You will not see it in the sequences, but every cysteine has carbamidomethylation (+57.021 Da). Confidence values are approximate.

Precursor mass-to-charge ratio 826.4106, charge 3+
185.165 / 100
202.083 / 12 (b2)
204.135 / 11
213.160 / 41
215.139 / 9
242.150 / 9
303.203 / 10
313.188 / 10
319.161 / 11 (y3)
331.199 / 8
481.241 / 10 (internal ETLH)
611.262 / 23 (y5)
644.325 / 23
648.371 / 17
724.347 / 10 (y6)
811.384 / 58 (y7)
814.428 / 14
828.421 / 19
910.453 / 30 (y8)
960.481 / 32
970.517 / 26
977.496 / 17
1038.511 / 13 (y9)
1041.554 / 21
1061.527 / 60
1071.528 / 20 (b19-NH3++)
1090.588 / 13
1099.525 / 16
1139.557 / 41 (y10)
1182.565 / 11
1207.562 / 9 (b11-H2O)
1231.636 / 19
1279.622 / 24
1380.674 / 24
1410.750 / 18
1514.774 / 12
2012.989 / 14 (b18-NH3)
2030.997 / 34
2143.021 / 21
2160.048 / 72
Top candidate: NSTLETLHQNSITQVSIYEGDK [probable]
Theoretical neutral mass: 2476.2082 Da
Error: +0.7 ppm
Explained intensity: 26%
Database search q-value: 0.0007
Protein's organism: Danio rerio
Observed mass: 2476.210 Da
Residues whose order the peaks leave open: N1-S2, T3-I12, Y18-E19, G20-K22

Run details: The specimen is from Danio rerio. Enzyme used for proteolysis: trypsin. Instrument of acquisition: Q Exactive HF. Processing: isotope clusters collapsed and converted to charge 1; other peaks left as measured.